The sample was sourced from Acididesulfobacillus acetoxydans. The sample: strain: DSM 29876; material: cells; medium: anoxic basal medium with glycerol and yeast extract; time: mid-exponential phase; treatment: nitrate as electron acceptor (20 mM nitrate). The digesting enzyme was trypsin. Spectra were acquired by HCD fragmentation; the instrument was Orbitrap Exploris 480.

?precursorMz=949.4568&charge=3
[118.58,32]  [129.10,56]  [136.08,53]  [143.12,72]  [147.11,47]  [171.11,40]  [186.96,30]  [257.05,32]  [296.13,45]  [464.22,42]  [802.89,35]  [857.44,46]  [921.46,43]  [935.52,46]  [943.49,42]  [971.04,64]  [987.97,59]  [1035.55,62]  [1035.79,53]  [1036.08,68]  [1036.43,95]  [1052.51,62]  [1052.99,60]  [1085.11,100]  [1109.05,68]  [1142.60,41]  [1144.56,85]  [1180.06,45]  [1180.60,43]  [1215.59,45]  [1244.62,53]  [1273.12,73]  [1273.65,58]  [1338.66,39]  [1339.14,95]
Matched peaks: 147.11: y1+, 987.97: y17++, 1052.51: y18++, 1109.05: y19++, 1144.56: y20++, 1180.06: y21++, 1244.62: y22++, 1273.12: y23++, 1338.66: y24++, 171.11: b2+, 129.10: y1-H2O+, 1273.65: b12-NH3+, 143.12: a2+, 136.08: imm(Y)
Candidates:
  AVMGEAALEYVRPNMGGEDFSAYLQK	probable, 90%
Formula: C125H192N32O40S2; Calculated monoisotopic mass: 2845.3415 Da; Mass error: +2.5 ppm; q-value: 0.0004; From protein: N-acyl-L-amino acid amidohydrolase (DEACI_0801, A0A8S0X6S2); Location: 368-393; Organism: Acididesulfobacillus acetoxydans; Residues the ladder does not order: A1-V2, Y10-Q25